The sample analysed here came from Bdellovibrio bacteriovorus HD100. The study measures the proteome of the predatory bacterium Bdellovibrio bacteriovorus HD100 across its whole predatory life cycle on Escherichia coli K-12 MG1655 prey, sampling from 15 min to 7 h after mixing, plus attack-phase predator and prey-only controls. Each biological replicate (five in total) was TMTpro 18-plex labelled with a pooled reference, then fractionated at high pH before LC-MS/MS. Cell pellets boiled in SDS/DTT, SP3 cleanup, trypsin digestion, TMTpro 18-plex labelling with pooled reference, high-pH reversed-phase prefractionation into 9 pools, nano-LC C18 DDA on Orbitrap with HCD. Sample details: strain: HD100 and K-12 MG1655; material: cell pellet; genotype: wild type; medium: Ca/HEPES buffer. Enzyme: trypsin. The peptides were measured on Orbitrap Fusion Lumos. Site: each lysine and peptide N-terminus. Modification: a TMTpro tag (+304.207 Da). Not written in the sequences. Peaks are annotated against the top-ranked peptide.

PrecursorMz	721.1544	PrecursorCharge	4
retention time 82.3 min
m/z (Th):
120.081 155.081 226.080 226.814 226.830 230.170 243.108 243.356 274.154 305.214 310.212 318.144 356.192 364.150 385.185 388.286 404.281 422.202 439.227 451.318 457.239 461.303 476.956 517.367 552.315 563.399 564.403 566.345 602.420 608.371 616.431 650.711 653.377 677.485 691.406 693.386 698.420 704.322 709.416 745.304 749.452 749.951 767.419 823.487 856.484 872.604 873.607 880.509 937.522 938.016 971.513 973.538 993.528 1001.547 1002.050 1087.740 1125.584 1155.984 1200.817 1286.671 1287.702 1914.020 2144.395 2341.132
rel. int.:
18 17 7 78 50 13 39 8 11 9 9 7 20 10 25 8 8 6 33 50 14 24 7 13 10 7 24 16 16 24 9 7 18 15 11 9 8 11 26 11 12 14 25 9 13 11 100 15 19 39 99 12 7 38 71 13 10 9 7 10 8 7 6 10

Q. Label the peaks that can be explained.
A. imm. F 120.081, whole tag 305.214, b1 404.281, y1 451.318, b2 517.367, y2 566.345, b3 616.431, y3 653.377, b11^2+ 749.452, b11^2+ isotope 749.951, y4 767.419, y5 880.509, y6 937.522, b16^2+ 1001.547, b16^2+ isotope 1002.050

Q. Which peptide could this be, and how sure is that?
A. VIVTGLIRPEDFNDAGINSDK (99%)

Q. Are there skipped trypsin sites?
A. None.